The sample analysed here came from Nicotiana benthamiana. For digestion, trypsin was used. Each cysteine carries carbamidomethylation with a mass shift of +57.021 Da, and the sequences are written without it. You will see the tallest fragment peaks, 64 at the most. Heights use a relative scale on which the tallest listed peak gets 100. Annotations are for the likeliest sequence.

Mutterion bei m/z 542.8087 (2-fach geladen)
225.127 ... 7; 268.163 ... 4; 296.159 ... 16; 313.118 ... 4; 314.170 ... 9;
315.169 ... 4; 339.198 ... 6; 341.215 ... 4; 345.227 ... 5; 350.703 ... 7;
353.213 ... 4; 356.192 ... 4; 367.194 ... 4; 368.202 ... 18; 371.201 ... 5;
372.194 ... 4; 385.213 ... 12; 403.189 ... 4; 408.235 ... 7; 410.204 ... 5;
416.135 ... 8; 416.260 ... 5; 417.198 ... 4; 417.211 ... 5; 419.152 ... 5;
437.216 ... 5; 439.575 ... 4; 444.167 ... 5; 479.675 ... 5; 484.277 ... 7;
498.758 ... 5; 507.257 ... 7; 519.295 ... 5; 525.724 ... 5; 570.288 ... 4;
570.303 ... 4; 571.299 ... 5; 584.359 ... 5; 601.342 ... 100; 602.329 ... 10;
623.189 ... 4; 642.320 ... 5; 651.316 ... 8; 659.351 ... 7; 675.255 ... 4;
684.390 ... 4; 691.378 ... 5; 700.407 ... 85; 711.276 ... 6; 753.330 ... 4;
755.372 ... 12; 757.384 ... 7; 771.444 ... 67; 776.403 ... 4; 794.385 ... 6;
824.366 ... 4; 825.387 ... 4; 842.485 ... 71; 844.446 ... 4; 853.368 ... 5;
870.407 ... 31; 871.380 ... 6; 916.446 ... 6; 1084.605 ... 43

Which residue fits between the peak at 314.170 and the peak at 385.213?
The match is alanine (A): gap 71.043, residue mass 71.037.

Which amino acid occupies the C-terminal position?
R, arginine.

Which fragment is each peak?
ion	m/z
y3 +VAR	345.227
y4 +A	416.260
y6 +GQ	601.342
y7 +V	700.407
y7^2+	350.703
y8 +A	771.444
y9 +A	842.485
b3 +ELA	314.170
b4 +A	385.213
b5 +V	484.277
b2-H2O	225.127
b3-H2O	296.159
b4-H2O	367.194
p	1084.605
internal AVGQ	356.192

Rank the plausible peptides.
  ELAAVGQAVAR (99%)